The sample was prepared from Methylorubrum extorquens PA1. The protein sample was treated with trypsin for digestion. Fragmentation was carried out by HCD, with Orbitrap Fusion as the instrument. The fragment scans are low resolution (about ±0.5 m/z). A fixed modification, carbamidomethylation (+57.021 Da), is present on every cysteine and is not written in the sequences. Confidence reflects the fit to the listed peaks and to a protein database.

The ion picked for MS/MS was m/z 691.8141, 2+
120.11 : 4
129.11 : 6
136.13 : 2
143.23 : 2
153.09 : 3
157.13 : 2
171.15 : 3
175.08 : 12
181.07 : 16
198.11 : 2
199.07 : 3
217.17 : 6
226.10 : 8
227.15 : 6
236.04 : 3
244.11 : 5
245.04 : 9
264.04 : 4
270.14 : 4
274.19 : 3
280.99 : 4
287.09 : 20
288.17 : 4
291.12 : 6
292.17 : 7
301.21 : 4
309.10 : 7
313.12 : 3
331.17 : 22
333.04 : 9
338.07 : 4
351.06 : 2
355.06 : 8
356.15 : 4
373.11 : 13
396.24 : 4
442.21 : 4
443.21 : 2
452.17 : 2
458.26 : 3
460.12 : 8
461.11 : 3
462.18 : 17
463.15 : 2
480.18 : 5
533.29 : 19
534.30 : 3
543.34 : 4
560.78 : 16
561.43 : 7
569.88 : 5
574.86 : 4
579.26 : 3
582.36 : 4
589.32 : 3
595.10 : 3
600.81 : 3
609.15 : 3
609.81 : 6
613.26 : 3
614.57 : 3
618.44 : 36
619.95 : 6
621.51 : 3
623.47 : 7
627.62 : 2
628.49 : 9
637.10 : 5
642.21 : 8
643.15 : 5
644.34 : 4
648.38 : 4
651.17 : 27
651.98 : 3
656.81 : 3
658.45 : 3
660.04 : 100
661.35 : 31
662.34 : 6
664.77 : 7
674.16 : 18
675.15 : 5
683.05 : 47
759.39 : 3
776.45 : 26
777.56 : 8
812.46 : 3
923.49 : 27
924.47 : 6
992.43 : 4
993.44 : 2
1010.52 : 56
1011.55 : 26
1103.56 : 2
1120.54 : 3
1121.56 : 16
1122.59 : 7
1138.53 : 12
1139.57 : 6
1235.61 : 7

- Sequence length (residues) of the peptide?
  Length: 12 residues.

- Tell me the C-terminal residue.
  That is arginine (R).

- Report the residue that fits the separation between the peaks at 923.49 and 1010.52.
  The separation is 87.03, consistent with serine (S) at residue mass 87.03.

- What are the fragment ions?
  175.08 y1 +R, 274.19 y2 +V, 331.17 y3 +G, 533.29 y5 +AM, 661.35 y6 +Q, 776.45 y7 +D, 923.49 y8 +F, 1010.52 y9 +S, 1138.53 y10 +Q, 1235.61 y11 +P, 618.44 y11 2+, 245.04 b2 +M(+15.99)P, 373.11 b3 +Q, 460.12 b4 +S, 157.13 y1-H2O, 759.39 y7-NH3, 992.43 y9-H2O, 1120.54 y10-H2O, 1121.56 y10-NH3, 560.78 y10-H2O 2+, 355.06 b3-H2O, 442.21 b4-H2O, 589.32 b5-H2O, 217.17 a2, 579.26 a5, 462.18 y4 or y8 2+, 683.05 prec-H2O 2+, 461.11 b4 13C, 534.30 y5 13C, 662.34 y6 13C, 777.56 y7 13C, 924.47 y8 13C, 1011.55 y9 13C, 1122.59 y10-NH3 13C, 1139.57 y10 13C

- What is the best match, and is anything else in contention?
  M(+15.99)PQSFDQAMGVR
Confidence: secure
Alternatives: none close

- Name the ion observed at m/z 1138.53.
  m/z 1138.53 is y10: the last 10 residues (QSFDQAMGVR), charge 1+.

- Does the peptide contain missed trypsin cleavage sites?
  There are none.